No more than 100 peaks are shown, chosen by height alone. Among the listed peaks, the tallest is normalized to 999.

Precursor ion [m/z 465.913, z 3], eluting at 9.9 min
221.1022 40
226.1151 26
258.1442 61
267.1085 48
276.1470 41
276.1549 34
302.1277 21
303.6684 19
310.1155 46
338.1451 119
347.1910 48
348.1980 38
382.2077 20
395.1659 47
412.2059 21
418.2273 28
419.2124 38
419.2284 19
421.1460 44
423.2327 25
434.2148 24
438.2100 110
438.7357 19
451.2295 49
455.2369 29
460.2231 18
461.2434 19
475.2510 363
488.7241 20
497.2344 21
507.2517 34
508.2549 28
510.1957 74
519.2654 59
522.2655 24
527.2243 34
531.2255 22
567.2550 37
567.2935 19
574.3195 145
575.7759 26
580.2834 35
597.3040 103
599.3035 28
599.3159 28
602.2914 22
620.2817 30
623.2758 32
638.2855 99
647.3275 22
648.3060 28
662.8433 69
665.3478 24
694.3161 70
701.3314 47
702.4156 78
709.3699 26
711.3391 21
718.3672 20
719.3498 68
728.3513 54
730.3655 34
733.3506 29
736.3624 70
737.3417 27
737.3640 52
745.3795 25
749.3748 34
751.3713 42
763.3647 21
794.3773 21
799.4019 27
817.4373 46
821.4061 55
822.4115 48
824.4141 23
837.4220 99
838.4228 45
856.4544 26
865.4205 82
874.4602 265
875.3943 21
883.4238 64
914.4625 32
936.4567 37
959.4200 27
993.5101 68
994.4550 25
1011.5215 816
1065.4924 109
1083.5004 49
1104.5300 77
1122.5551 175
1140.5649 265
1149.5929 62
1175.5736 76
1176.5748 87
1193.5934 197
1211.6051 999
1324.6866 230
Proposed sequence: ALAEHGDKVGAAEK (secure, 99%)
Modifications: none
Chemical formula: C59H98N18O21
Theoretical neutral mass: 1394.7154 Da
Explained intensity: 62%
Backbone bonds with an ion: 12 of 13
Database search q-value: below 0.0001
Protein: Chaperone protein DnaK (dnaK, P20442)
Position in protein: 544-557
Peak assignments: 276.15 [y2], 347.19 [y3], 418.23 [y4], 475.25 [y5], 574.32 [y6], 702.42 [y7], 817.44 [y8], 874.46 [y9], 1011.52 [y10], 1140.56 [y11], 1211.61 [y12], 1324.69 [y13], 662.84 [y13^2], 522.27 [b5], 694.32 [b7], 461.24 [b9^2], 258.14 [y2-18], 856.45 [y9-18], 993.51 [y10-18], 1122.56 [y11-18], 1193.59 [y12-18], 597.30 [y12-18^2], 267.11 [int EH], 310.12 [int HGD], 338.15 [int AEH], 395.17 [int AEHG], 438.21 [int HGDK], 451.23 [int LAEH]

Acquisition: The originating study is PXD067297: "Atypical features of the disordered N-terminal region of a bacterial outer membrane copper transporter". The biological source of the sample is Caulobacter vibrioides NA1000. Cleaved with trypsin. The spectra were recorded on timsTOF Pro.